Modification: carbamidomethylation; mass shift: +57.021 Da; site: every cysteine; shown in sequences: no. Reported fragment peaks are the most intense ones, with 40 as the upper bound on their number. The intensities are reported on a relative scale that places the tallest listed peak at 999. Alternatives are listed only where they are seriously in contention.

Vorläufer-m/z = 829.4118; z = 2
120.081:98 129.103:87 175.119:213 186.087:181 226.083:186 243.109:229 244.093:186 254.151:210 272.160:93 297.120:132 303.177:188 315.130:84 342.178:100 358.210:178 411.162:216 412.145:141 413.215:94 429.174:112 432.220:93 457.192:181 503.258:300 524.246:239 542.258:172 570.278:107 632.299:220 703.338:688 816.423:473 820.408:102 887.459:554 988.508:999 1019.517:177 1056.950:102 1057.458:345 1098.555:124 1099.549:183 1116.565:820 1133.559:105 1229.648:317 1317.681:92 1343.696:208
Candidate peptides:
#1 Q[+0.9840]NANLQTAIAEAEQR (prob. 95%)
PTMs: deamidation on Q1; Theoretical neutral mass: 1656.8067 Da; Error: +1.4 ppm; Share of listed intensity explained: 77%; Bonds covered: 13 of 14
Assignments: 175.119 [y1]; 186.087 [NA internal]; 226.083 [b2-H2O]; 244.093 [b2]; 297.120 [b3-H2O]; 303.177 [y2]; 315.130 [b3]; 411.162 [b4-H2O]; 412.145 [b4-NH3]; 413.215 [NANL internal]; 429.174 [b4]; 432.220 [y3]; 503.258 [y4]; 524.246 [b5-H2O]; 542.258 [b5]; 632.299 [y5]; 703.338 [y6]; 816.423 [y7]; 820.408 [p-H2O++]; 887.459 [y8]; 988.508 [y9]; 1098.555 [y10-H2O]; 1099.549 [y10-NH3]; 1116.565 [y10]; 1229.648 [y11]; 1343.696 [y12]

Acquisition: Species sampled: Homo sapiens. Recorded for this sample: material: saliva; clinical group: healthy; fraction: 8. Digestion of the proteins employed trypsin. MS2 fragmentation method: HCD.